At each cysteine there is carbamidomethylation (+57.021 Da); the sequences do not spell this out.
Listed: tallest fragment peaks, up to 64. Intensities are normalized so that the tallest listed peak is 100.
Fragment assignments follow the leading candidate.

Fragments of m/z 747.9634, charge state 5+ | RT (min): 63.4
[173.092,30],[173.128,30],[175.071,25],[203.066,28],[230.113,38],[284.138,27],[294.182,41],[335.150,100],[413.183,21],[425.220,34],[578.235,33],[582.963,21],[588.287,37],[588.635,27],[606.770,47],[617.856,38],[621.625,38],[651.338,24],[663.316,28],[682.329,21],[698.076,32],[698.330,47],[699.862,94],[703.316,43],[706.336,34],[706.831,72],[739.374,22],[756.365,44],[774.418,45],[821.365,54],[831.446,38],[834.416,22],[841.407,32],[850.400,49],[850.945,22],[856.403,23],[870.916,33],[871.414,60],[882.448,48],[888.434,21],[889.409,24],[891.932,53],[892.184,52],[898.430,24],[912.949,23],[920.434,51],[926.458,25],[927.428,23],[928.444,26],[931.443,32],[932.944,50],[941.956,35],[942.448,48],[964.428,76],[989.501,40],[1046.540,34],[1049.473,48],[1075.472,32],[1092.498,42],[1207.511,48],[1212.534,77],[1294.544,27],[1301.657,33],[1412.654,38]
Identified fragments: 335.150 y2; 578.235 y4; 706.336 y5; 821.365 y6; 920.434 y7; 1049.473 y8; 1212.534 y9; 606.770 y9²⁺; 663.316 y10²⁺; 1412.654 y11; 706.831 y11²⁺; 756.365 y12²⁺; 870.916 y14²⁺; 888.434 y22³⁺; 173.092 b2; 889.409 b8; 841.407 b15²⁺; 898.430 b16²⁺; 941.956 b17²⁺; 932.944 b17-H2O²⁺; 989.501 b18-H2O²⁺; 871.414 y14²⁺ 13C
Top hit: ATTEDRNTALETLHQNSITQVSIYEVDKQDCR, 99%
Monoisotopic mass: 3734.7806 Da
Organism: Mus musculus
Residues the ladder does not order: A1-T2, T3-T8, A9-L10, E11-Q15, T19-Q20, Q29-D30, C31-R32

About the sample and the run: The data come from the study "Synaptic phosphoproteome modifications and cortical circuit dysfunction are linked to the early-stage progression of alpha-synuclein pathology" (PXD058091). Source organism: Mus musculus. Recorded for this sample: strain: C57; material: sensorimotor cortex homogenate; treatment: alpha-synuclein preformed fibrils; time: 3 months post-injection; extract: phosphopeptide enrichment (PolyMAC). Peptides were produced with trypsin as the protease. Data were collected with HCD fragmentation on Orbitrap Fusion Lumos.